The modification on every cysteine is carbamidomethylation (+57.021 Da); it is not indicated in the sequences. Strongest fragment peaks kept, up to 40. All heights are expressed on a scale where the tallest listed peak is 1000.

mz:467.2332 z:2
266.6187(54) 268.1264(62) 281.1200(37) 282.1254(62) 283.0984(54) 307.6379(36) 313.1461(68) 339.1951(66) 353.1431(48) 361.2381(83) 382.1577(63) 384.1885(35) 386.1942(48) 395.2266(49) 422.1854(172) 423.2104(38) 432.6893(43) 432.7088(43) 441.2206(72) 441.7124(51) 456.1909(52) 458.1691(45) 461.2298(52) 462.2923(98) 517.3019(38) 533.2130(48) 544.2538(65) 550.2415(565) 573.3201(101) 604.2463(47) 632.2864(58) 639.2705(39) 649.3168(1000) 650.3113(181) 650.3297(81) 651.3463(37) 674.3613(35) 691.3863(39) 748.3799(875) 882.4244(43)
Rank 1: GQVVQCSR
Est. probability: 0.99
Runners-up: n/a
PTMs: only the fixed ones
Elemental formula: C36H64N14O13S
Theoretical neutral mass: 932.4498 Da
Precursor mass error: +2.2 ppm
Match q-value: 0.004
Protein match: Mucin-5AC (MUC5AC, P98088)
Protein's organism: Homo sapiens
Neutral mass: 932.452 Da
Order not shown by the fragments: G1-Q2, C6-R8
Interpreted peaks:
266.6187(54)(y4-H2O²⁺) 268.1264(62)(b3-NH3) 281.1200(37)(unassigned) 282.1254(62)(unassigned) 283.0984(54)(unassigned) 307.6379(36)(unassigned) 313.1461(68)(unassigned) 339.1951(66)(unassigned) 353.1431(48)(unassigned) 361.2381(83)(unassigned) 382.1577(63)(unassigned) 384.1885(35)(unassigned) 386.1942(48)(unassigned) 395.2266(49)(unassigned) 422.1854(172)(y3) 423.2104(38)(unassigned) 432.6893(43)(unassigned) 432.7088(43)(unassigned) 441.2206(72)(unassigned) 441.7124(51)(unassigned) 456.1909(52)(unassigned) 458.1691(45)(unassigned) 461.2298(52)(unassigned) 462.2923(98)(unassigned) 517.3019(38)(unassigned) 533.2130(48)(y4-NH3) 544.2538(65)(unassigned) 550.2415(565)(y4) 573.3201(101)(unassigned) 604.2463(47)(unassigned) 632.2864(58)(y5-NH3) 639.2705(39)(unassigned) 649.3168(1000)(y5) 650.3113(181)(unassigned) 650.3297(81)(unassigned) 651.3463(37)(unassigned) 674.3613(35)(unassigned) 691.3863(39)(unassigned) 748.3799(875)(y6) 882.4244(43)(unassigned)

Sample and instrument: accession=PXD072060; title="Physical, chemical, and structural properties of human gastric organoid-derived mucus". The study covers Homo sapiens and Sus scrofa domesticus. Digestion enzyme: trypsin. Recorded on Bruker Daltonics timsTOF series.